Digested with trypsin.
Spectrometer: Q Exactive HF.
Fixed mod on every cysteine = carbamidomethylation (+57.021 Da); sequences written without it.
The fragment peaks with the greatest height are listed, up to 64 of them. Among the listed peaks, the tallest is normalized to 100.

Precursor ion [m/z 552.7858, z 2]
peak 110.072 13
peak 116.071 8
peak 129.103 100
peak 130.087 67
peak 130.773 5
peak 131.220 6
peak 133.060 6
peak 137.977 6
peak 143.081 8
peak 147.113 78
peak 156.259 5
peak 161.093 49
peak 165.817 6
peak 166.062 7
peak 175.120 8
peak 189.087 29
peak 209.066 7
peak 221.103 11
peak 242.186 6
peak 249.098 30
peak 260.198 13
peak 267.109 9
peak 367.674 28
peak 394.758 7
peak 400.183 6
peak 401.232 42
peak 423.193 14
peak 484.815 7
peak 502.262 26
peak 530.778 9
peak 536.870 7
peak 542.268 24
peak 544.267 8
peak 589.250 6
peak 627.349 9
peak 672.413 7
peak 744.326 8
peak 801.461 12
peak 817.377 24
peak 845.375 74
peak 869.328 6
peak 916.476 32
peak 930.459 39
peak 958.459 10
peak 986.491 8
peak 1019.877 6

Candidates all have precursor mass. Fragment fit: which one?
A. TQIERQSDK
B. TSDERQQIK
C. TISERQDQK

Chosen: B (TSDERQQIK).

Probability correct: 99%
Matched peaks: 129.103 (y1-H2O); 147.113 (y1); 845.375 (b7); 130.087 (y1-NH3); 161.093 (a2); 401.232 (y6++); 930.459 (a8); 916.476 (y7); 189.087 (b2); 502.262 (y8++); 542.268 (int ERQQ); 817.377 (a7); 423.193 (b7++); 260.198 (y2); 801.461 (y6); 958.459 (b8); 544.267 (prec-NH3++); 986.491 (y8-NH3); 672.413 (y5); 242.186 (y2-H2O); 589.250 (b5)